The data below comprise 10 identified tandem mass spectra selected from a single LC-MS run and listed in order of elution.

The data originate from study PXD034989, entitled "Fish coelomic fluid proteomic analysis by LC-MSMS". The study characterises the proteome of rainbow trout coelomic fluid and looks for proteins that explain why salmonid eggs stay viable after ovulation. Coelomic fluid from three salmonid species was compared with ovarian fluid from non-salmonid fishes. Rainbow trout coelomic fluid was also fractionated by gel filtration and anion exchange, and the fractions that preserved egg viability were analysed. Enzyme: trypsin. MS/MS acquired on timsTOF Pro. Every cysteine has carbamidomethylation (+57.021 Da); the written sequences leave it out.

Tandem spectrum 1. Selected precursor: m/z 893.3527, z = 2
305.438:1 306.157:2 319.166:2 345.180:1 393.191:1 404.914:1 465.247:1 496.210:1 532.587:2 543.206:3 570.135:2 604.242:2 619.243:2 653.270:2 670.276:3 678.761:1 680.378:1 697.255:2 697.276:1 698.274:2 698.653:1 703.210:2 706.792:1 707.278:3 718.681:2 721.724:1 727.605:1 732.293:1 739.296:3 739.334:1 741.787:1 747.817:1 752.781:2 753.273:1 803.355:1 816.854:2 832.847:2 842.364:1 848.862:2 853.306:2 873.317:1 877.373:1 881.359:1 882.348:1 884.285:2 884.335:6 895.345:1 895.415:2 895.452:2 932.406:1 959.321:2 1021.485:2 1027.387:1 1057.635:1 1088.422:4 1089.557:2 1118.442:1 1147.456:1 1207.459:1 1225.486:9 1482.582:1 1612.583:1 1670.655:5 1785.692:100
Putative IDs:
* DSTAGEHGEYCWSMR: confident
Calculated mass: 1784.6883 Da; Matched intensity: 67%; Precursor neutral mass: 1784.691 Da
Fragment assignments: 306.16: y_2, 393.19: y_3, 543.21: b_6-H2O, 604.24: y_9-H2O^2, 670.28: a_7, 697.26: b_12^2, 697.28: y_11-H2O^2, 698.27: b_7, 739.30: y_5, 741.79: y_12^2, 884.34: b_9, 1088.42: y_8, 1207.46: y_9-H2O, 1225.49: y_9, 1482.58: y_12, 1670.66: y_14, 1785.69: precursor

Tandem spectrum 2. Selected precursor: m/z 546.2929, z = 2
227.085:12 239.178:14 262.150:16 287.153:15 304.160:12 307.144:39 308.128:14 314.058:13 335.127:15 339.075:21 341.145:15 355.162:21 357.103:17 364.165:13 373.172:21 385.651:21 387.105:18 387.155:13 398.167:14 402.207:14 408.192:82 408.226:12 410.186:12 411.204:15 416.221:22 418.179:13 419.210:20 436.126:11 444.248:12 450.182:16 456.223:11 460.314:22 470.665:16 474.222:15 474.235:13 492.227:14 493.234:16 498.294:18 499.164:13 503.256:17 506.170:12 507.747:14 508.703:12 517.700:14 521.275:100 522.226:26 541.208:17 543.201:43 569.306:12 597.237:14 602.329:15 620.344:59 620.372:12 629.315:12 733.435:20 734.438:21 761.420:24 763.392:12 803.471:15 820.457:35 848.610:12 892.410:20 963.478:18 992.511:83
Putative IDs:
* VGDSLVLTCK: confident
Calculated mass: 1090.5692 Da; Matched intensity: 36%; Precursor neutral mass: 1090.571 Da
Fragment assignments: 307.14: y_2, 341.15: b_4-H2O, 373.17: int GDSL, 408.19: y_3, 474.24: int VLTC, 521.28: y_4, 602.33: y_5-H2O, 620.34: y_5, 733.44: y_6, 820.46: y_7, 992.51: y_9

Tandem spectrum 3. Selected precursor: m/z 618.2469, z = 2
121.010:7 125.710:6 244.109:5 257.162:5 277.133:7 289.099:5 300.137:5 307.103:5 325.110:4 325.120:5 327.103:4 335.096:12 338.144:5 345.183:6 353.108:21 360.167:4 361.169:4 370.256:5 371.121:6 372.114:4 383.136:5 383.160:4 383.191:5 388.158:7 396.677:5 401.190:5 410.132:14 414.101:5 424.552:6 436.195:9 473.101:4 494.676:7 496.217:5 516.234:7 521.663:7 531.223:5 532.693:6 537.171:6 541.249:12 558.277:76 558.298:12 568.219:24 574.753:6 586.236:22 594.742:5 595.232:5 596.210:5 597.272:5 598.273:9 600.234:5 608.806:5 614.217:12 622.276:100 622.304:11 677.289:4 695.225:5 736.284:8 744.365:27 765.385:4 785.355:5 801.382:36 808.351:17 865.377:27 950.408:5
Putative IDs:
* [Gln->pyro-Glu]-QDGSGWWM[Oxidation]NR: fairly confident
Calculated mass: 1234.4826 Da; Matched intensity: 48%; Precursor neutral mass: 1234.479 Da
Fragment assignments: 353.11: b_4-H2O, 371.12: b_4, 388.16: int GSGW, 410.13: b_5-H2O, 436.20: y_3, 496.22: y_8-H2O^2, 558.28: y_4-CH4SO, 596.21: b_6-H2O, 614.22: b_6, 622.28: y_4, 801.38: y_6-CH4SO, 808.35: y_5, 865.38: y_6

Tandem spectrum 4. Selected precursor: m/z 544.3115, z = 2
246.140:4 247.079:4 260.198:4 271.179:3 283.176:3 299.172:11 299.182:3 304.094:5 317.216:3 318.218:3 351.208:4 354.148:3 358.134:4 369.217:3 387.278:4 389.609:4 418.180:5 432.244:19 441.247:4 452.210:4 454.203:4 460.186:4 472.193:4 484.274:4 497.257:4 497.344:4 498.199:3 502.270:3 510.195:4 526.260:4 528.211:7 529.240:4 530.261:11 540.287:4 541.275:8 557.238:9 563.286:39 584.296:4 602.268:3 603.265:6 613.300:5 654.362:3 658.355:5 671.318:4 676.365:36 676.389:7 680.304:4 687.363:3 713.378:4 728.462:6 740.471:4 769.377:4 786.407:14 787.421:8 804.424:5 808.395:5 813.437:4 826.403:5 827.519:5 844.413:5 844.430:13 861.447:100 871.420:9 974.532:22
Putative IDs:
* IIGQLMDGLK: confident
Calculated mass: 1086.6107 Da; Matched intensity: 54%; Precursor neutral mass: 1086.608 Da
Fragment assignments: 260.20: y_2, 299.17: int IGQ, 304.09: int MDG, 317.22: y_3, 432.24: y_4, 563.29: y_5, 658.36: y_6-H2O, 676.37: y_6, 786.41: y_7-H2O, 804.42: y_7, 844.43: y_8-NH3, 861.45: y_8, 974.53: y_9

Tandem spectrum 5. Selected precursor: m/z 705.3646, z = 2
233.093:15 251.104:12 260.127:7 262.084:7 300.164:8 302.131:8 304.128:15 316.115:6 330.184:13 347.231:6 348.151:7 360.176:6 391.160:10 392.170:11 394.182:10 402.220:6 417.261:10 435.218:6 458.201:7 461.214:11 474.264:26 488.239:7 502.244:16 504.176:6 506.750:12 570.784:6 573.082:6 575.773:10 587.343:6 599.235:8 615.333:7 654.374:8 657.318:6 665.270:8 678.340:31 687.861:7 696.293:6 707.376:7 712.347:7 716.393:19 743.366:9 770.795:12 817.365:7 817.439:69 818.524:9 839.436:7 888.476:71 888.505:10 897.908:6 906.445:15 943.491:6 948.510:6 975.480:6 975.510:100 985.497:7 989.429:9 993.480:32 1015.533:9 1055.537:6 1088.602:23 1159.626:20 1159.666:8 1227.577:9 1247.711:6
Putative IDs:
* YSALSATEIGELR: confident
Calculated mass: 1408.7198 Da; Matched intensity: 51%; Precursor neutral mass: 1408.715 Da
Fragment assignments: 233.09: b_2-H2O, 251.10: b_2, 302.13: int ATE, 304.13: b_3-H2O, 435.22: b_4, 474.26: y_4, 587.34: y_5, 615.33: y_12-NH3^2, 716.39: y_6, 817.44: y_7, 888.48: y_8, 975.48: b_10-H2O, 975.51: y_9, 993.48: b_10, 1088.60: y_10, 1159.63: y_11

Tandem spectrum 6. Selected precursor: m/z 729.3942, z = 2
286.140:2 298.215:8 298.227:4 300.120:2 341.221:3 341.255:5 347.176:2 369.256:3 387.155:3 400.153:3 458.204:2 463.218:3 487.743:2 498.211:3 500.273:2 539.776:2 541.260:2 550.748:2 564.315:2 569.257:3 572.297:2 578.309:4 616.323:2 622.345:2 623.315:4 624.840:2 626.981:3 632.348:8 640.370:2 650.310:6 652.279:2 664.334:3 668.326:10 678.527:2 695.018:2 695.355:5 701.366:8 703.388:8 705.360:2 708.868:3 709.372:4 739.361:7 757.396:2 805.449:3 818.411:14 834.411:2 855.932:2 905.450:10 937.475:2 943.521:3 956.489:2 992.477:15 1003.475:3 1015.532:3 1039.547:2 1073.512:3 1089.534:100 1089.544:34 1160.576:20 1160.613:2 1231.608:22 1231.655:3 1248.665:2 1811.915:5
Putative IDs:
* ILAAPSSDALNVMR: confident
Calculated mass: 1456.7708 Da; Matched intensity: 55%; Precursor neutral mass: 1456.774 Da
Fragment assignments: 298.22: b_3, 341.26: a_4, 369.26: b_4, 487.74: y_9-H2O^2, 622.35: b_7-H2O, 632.35: y_5, 640.37: b_7, 664.33: y_13-NH3^2, 703.39: y_6, 818.41: y_7, 905.45: y_8, 992.48: y_9, 1089.53: y_10, 1160.58: y_11, 1231.61: y_12

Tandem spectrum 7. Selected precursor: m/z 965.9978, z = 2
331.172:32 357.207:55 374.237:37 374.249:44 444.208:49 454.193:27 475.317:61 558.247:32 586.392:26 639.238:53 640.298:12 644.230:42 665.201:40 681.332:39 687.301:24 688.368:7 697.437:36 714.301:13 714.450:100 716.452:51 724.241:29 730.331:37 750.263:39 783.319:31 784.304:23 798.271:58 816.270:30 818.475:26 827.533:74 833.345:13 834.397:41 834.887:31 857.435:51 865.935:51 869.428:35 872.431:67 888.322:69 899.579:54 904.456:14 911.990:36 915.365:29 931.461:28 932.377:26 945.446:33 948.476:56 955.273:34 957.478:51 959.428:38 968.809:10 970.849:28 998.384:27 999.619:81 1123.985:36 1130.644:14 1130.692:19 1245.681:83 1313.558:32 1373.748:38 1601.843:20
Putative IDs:
* SLENNQDMTAIQIVNLK: confident
Calculated mass: 1929.9830 Da; Matched intensity: 38%; Precursor neutral mass: 1929.981 Da
Fragment assignments: 357.21: y_3-NH3, 374.24: y_3, 444.21: b_4, 558.25: b_5, 586.39: y_5, 714.45: y_6, 783.32: b_7-H2O, 784.30: b_7-NH3, 827.53: y_7, 857.44: y_15-NH3^2, 865.94: y_15^2, 915.37: b_8-NH3, 932.38: b_8, 957.48: precursor-NH3^2, 999.62: y_9, 1130.64: y_10, 1245.68: y_11, 1373.75: y_12, 1601.84: y_14

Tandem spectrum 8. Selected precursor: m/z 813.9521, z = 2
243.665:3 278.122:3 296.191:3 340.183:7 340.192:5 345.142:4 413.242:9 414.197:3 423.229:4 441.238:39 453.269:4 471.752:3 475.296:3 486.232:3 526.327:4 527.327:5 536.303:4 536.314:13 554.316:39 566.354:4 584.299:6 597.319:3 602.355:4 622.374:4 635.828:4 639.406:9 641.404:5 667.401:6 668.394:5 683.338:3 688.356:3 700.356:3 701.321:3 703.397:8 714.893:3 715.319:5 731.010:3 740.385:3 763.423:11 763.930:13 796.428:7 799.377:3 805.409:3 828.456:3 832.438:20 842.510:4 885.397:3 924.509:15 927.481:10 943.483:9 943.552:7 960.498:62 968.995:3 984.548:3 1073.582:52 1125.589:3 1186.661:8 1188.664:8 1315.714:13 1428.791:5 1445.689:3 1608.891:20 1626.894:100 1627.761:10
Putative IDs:
* TPLELIQETQDVLK: confident
Calculated mass: 1625.8876 Da; Matched intensity: 71%; Precursor neutral mass: 1625.890 Da
Fragment assignments: 340.18: int PLE, 345.14: int TQD, 413.24: a_4, 423.23: b_4-H2O, 441.24: b_4, 453.27: int PLEL, 471.75: y_8-H2O^2, 536.30: b_5-H2O, 554.32: b_5, 566.35: int PLELI, 602.36: y_5, 639.41: a_6, 667.40: b_6, 703.40: y_6, 714.89: y_12^2, 763.42: y_13^2, 763.93: y_13^2+i, 832.44: y_7, 924.51: b_8, 943.48: y_8-NH3, 960.50: y_8, 1073.58: y_9, 1186.66: y_10, 1315.71: y_11, 1428.79: y_12, 1626.89: precursor

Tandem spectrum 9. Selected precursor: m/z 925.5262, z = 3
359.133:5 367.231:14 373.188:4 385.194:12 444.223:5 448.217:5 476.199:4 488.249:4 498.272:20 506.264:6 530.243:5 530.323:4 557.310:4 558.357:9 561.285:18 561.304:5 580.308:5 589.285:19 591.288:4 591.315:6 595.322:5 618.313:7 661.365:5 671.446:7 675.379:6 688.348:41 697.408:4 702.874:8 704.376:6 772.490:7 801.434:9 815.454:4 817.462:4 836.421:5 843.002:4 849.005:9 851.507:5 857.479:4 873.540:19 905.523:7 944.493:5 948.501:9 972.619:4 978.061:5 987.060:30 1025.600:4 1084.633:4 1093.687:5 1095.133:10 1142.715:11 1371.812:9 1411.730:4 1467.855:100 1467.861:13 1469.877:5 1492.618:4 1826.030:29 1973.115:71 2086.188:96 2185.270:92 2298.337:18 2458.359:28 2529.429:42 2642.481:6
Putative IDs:
* MLACIVLFETKPPMGLVTTLANILK via the M+1 peak: fairly confident
Calculated mass: 2772.5356 Da; Matched intensity: 69%; Precursor neutral mass: 2773.557 Da (M+1 peak)
Fragment assignments: 373.19: int CIV, 476.20: b_4, 498.27: int PMGLV, 506.26: int FETK, 558.36: y_5, 561.29: a_5, 589.29: b_5, 671.45: y_6, 688.35: b_6, 772.49: y_7, 801.43: b_7, 836.42: b_15-NH3^2, 849.01: y_16^2, 873.54: y_8, 948.50: b_8, 972.62: y_9, 978.06: y_18-H2O^2, 987.06: y_18^2, 1084.63: y_20-NH3^2, 1142.72: y_11, 1467.86: y_14, 1826.03: y_17, 1973.12: y_18, 2086.19: y_19, 2185.27: y_20, 2298.34: y_21, 2458.36: y_22, 2529.43: y_23, 2642.48: y_24

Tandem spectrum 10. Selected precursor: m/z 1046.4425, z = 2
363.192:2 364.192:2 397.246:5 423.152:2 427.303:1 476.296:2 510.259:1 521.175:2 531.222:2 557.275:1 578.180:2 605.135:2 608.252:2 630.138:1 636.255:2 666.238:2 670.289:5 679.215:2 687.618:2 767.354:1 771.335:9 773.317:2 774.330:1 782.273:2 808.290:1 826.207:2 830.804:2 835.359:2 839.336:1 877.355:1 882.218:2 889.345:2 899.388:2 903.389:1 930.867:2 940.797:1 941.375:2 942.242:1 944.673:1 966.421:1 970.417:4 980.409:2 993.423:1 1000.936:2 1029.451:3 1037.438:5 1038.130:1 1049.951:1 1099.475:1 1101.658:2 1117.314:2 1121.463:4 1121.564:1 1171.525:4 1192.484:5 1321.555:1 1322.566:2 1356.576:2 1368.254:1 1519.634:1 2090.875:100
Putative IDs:
* VLTTCCGEAEAQTCFDTK via the M+1 peak: fairly confident
Calculated mass: 2089.8755 Da; Matched intensity: 64%; Precursor neutral mass: 2090.870 Da (M+1 peak)
Fragment assignments: 363.19: y_3, 397.25: b_4-H2O, 510.26: y_4, 557.28: b_5-H2O, 670.29: y_5, 771.34: y_6, 774.33: b_7-H2O, 889.35: y_15^2, 899.39: y_7, 930.87: y_16-H2O^2, 1037.44: precursor-NH3^2, 1099.48: y_9, 1121.46: b_10, 1356.58: y_12, 2090.88: precursor